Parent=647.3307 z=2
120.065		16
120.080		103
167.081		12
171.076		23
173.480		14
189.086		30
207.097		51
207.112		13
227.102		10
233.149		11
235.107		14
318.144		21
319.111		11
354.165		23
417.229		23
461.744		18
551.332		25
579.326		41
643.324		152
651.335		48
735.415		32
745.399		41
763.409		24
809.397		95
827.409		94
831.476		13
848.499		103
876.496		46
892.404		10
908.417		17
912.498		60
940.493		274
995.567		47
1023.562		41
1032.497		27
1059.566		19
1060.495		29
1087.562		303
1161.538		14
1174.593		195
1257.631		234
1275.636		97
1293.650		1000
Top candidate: RM(+15.99)LPEPSLFST
Confidence: 0.99
Next best: n/a
Modifications: oxidation on M2; Formula: C57H92N14O18S; Precursor mass error: +2.6 ppm; Bond coverage: 6 of 10; Neutral mass: 1292.647 Da; Order not fixed by the main ion series: R1-L3, P4-E5, P6-S7
Matched peaks:
- 1293.650: precursor
- 1087.562: b9
- 940.493: b8
- 1174.593: b10
- 643.324: b5
- 120.080: immonium F
- 809.397: b7-18
- 827.409: b7
- 912.498: a8
- 207.097: y2
- 651.335: y6
- 876.496: b8-64
- 1023.562: b9-64
- 579.326: b5-64
- 189.086: y2-18
- 763.409: b7-64
- 417.229: b3
- 354.165: y3
- 1059.566: a9
- 461.744: b8-18^2
- 120.065: y1
- 235.107: FS internal
- 207.112: FS-28 internal
- 227.102: PE internal

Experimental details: The sample was prepared from Homo sapiens. The sample: run type: fraction series; strain: SK-N-MC expressing HLA-A*02:01; material: cells; health: Ewing sarcoma; treatment: untreated; extract: HLA class I peptides (bb7.2 immunoprecipitation); fraction: 6. Prep note: protease digestion skipped. Measured on Orbitrap Fusion.